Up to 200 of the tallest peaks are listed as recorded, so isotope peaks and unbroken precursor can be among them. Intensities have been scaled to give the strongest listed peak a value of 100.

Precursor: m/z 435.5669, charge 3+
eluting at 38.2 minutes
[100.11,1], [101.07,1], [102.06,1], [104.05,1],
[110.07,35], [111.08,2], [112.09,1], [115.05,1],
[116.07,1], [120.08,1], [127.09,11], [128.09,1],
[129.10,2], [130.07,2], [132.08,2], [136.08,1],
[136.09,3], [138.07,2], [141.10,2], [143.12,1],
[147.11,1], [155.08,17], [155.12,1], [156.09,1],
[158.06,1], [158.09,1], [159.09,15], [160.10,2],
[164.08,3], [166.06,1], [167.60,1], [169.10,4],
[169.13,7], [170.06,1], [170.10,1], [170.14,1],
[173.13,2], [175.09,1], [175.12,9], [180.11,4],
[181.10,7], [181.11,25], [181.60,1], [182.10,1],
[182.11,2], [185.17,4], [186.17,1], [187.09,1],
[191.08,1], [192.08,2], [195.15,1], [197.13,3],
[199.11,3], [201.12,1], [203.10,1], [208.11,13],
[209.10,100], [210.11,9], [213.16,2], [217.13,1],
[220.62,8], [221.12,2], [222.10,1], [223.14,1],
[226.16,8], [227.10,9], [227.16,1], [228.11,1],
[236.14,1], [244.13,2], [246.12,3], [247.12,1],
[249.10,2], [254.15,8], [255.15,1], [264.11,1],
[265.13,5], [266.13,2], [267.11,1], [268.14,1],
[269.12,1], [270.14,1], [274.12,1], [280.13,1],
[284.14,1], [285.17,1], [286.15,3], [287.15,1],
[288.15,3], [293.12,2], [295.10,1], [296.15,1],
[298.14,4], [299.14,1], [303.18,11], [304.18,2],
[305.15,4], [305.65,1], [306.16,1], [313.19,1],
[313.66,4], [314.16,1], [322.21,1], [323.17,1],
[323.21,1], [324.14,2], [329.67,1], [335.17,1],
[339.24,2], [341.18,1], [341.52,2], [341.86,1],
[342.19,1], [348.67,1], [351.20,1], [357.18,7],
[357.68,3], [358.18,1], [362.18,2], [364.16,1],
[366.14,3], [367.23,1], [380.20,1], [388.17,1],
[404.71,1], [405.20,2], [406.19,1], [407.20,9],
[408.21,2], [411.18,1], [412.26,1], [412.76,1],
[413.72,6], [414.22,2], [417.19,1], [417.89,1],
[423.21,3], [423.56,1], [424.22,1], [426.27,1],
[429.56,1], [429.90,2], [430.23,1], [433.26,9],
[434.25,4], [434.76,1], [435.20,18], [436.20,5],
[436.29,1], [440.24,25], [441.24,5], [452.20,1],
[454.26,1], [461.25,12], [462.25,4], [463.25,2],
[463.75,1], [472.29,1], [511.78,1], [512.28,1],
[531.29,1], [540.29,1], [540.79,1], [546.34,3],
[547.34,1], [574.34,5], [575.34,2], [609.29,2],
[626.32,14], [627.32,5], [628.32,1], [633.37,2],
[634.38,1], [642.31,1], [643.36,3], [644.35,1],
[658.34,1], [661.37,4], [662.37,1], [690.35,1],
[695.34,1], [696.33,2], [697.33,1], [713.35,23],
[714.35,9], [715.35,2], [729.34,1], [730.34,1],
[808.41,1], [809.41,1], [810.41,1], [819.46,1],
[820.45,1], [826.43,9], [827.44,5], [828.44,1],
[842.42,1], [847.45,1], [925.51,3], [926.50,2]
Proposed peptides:
* LHDLISWHQR [70%]
* LHDLIWSHQR [5%]
Observed mass: 1303.679 Da
Fragment ions under the best match:
- 101.07: imm(Q)
- 110.07: imm(H)
- 111.08: imm(H) iso1
- 112.09: imm(R-NH3)
- 158.09: y1-NH3
- 159.09: imm(W)
- 160.10: imm(W) iso1
- 175.12: y1
- 220.62: y3++
- 221.12: y3++ iso1
- 285.17: y2-H2O
- 286.15: y2-NH3
- 287.15: y2-NH3 iso1
- 303.18: y2
- 304.18: y2 iso1
- 305.15: y4-NH3++
- 305.65: y4-NH3++ iso1
- 313.66: y4++
- 314.16: y4++ iso1
- 357.18: y5++
- 357.68: y5++ iso1
- 358.18: y5++ iso2
- 404.71: y6-H2O++
- 405.20: y6-NH3++
- 411.18: int. SWH
- 413.72: y6++
- 414.22: y6++ iso1
- 423.21: y3-NH3
- 424.22: y3-NH3 iso1
- 429.56: precursor-H2O+++
- 440.24: y3
- 441.24: y3 iso1
- 452.20: int. WHQ
- 461.25: b4-H2O
- 462.25: b4-H2O iso1
- 574.34: b5-H2O
- 575.34: b5-H2O iso1
- 609.29: y4-NH3
- 626.32: y4
- 627.32: y4 iso1
- 628.32: y4 iso2
- 661.37: b6-H2O
- 662.37: b6-H2O iso1
- 695.34: y5-H2O
- 713.35: y5
- 714.35: y5 iso1
- 715.35: y5 iso2
- 809.41: y6-NH3
- 810.41: y6-NH3 iso1
- 826.43: y6
- 827.44: y6 iso1
- 828.44: y6 iso2
- 847.45: b7-H2O

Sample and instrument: Protein cleavage by trypsin. Which instrument and fragmentation? Q Exactive HF and HCD.